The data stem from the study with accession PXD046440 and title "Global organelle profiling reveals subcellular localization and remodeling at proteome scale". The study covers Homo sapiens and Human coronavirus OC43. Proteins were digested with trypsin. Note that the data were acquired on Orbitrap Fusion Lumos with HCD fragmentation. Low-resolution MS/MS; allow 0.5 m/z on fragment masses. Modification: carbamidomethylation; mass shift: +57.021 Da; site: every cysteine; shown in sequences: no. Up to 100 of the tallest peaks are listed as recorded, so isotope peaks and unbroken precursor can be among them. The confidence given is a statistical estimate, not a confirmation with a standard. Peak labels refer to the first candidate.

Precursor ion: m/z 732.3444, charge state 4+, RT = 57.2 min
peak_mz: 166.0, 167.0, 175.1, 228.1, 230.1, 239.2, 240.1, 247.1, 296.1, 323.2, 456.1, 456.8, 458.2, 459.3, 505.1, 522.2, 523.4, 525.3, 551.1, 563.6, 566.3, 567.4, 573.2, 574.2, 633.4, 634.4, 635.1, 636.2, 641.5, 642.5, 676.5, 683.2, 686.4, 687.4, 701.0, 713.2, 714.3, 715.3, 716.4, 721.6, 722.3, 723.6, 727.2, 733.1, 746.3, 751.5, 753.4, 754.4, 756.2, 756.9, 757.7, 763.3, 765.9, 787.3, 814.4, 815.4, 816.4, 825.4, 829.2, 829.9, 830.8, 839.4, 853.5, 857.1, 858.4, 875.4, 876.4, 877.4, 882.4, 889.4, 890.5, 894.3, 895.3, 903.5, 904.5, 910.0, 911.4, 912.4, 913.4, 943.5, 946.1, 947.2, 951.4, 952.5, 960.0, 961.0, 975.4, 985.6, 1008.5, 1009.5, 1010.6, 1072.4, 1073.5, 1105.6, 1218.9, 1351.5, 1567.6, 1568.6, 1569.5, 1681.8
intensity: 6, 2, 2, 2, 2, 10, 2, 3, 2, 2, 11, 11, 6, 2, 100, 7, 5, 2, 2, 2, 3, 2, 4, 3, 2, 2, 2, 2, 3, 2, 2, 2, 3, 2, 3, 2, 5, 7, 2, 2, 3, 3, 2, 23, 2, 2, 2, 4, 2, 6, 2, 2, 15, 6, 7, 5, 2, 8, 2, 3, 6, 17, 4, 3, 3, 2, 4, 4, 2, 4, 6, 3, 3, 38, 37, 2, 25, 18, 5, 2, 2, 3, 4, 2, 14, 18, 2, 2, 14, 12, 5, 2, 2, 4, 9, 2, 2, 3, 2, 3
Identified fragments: 175.1 is y1 | 239.2 is b2 | 296.1 is b3 | 456.1 is b4 | 458.2 is y4 | 459.3 is y4 13C | 686.4 is y6 | 903.5 is b14²⁺ | 911.4 is y9 | 912.4 is y9 13C | 960.0 is b15²⁺ | 1008.5 is y10
Top hit: THGCPEWREECSFELPPGALDGLLR 99%
Mods: only the fixed ones
Formula: C127H192N36O40S2
Explained intensity: 23%
Protein match: Rab11 family-interacting protein 5 (RAB11FIP5, Q9BXF6)
Protein positions: 63-87
Protein's organism: Homo sapiens
Observed mass: 2925.348 Da
Stretches of unproven order: T1-H2, P5-E14, P17-A19, L20-D21, G22-L24